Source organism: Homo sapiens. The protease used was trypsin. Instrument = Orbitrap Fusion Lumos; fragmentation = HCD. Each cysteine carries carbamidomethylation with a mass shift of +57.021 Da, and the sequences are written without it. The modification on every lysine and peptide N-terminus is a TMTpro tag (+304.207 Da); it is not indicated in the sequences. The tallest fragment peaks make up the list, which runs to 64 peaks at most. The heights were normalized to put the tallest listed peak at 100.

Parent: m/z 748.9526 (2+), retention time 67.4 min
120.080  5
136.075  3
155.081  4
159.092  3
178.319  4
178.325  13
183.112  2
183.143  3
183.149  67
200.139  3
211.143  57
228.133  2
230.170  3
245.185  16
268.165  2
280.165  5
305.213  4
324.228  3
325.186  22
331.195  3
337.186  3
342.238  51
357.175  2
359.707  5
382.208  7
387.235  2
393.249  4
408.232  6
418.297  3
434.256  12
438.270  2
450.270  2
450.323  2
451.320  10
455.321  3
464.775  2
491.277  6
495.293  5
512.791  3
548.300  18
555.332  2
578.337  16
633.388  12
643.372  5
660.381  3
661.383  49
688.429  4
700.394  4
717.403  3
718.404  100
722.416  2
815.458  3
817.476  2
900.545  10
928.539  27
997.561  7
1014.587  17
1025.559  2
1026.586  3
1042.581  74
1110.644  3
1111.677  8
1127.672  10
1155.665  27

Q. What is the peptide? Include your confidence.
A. EGGLGPLNIPLL
Match probability: 99%

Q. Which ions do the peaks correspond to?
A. 155.08 -> GP internal, 183.15 -> PL-CO internal, 200.14 -> LN-CO internal, 211.14 -> PL internal, 228.13 -> LN internal, 245.19 -> y2, 268.17 -> LGP internal, 305.21 -> tag ion, 324.23 -> y3-H2O, 325.19 -> PLN internal, 342.24 -> y3, 382.21 -> GPLN internal, 434.26 -> b1, 438.27 -> PLNI internal, 455.32 -> y4, 491.28 -> b2, 548.30 -> b3, 633.39 -> a4, 643.37 -> b4-H2O, 661.38 -> b4, 700.39 -> b5-H2O, 718.40 -> b5, 815.46 -> b6, 900.55 -> a7, 928.54 -> b7, 1014.59 -> a8, 1025.56 -> b8-NH3, 1042.58 -> b8, 1127.67 -> a9, 1155.67 -> b9

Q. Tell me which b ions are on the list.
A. b1, b2, b3, b4, b5, b6, b7, b8 and b9.

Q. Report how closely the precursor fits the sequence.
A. The calculated m/z comes out at 748.9540, for an error of -1.9 ppm.

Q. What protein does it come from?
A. Peroxiredoxin-2 (PRDX2, P32119), residues 93 to 104.